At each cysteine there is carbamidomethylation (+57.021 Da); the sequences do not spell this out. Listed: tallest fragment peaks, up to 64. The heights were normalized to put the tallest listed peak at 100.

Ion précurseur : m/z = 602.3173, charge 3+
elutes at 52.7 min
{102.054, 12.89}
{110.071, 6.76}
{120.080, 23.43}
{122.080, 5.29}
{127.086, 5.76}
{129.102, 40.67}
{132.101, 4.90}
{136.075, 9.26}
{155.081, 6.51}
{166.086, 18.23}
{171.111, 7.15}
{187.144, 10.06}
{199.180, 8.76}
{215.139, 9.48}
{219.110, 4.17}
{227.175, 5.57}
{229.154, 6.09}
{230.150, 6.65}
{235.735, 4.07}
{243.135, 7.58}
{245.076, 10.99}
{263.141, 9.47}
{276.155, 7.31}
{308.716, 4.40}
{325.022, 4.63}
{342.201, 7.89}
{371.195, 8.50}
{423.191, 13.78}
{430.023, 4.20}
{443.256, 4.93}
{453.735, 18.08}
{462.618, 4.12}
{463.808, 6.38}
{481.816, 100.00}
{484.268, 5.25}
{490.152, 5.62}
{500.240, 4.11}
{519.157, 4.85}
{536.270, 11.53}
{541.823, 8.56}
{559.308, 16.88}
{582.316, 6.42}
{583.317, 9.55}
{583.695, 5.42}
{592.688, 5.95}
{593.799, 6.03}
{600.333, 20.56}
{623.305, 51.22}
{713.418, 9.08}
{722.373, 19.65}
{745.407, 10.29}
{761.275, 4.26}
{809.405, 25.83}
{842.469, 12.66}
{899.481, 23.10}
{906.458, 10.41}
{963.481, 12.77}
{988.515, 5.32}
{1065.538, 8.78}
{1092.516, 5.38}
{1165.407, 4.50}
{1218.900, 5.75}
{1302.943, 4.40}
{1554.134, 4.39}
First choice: TKLQEIEGPSVSIM(ox)EK 0.99
Molecular formula: C77H133N19O28S | Species: Homo sapiens | Precursor neutral mass: 1803.930 Da | Residues whose order the peaks leave open: T1-K2, L3-E5, E15-K16
Annotated peaks:
{102.054, 12.89} E immonium
{110.071, 6.76} ?
{120.080, 23.43} ?
{122.080, 5.29} ?
{127.086, 5.76} ?
{129.102, 40.67} y1-H2O
{132.101, 4.90} ?
{136.075, 9.26} ?
{155.081, 6.51} ?
{166.086, 18.23} ?
{171.111, 7.15} ?
{187.144, 10.06} ?
{199.180, 8.76} ?
{215.139, 9.48} ?
{219.110, 4.17} ?
{227.175, 5.57} ?
{229.154, 6.09} ?
{230.150, 6.65} b2
{235.735, 4.07} ?
{243.135, 7.58} ?
{245.076, 10.99} ?
{263.141, 9.47} ?
{276.155, 7.31} y2
{308.716, 4.40} ?
{325.022, 4.63} ?
{342.201, 7.89} ?
{371.195, 8.50} LQE internal
{423.191, 13.78} y3
{430.023, 4.20} ?
{443.256, 4.93} ?
{453.735, 18.08} y8++
{462.618, 4.12} ?
{463.808, 6.38} ?
{481.816, 100.00} ?
{484.268, 5.25} ?
{490.152, 5.62} ?
{500.240, 4.11} ?
{519.157, 4.85} ?
{536.270, 11.53} y4
{541.823, 8.56} ?
{559.308, 16.88} y5-CH4SO
{582.316, 6.42} ?
{583.317, 9.55} ?
{583.695, 5.42} ?
{592.688, 5.95} ?
{593.799, 6.03} ?
{600.333, 20.56} b5
{623.305, 51.22} y5
{713.418, 9.08} b6
{722.373, 19.65} y6
{745.407, 10.29} y7-CH4SO
{761.275, 4.26} ?
{809.405, 25.83} y7
{842.469, 12.66} ?
{899.481, 23.10} b8
{906.458, 10.41} y8
{963.481, 12.77} y9
{988.515, 5.32} ?
{1065.538, 8.78} ?
{1092.516, 5.38} y10
{1165.407, 4.50} ?
{1218.900, 5.75} ?
{1302.943, 4.40} ?
{1554.134, 4.39} ?

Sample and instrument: The specimen is from Homo sapiens. Fragment ions were generated by HCD.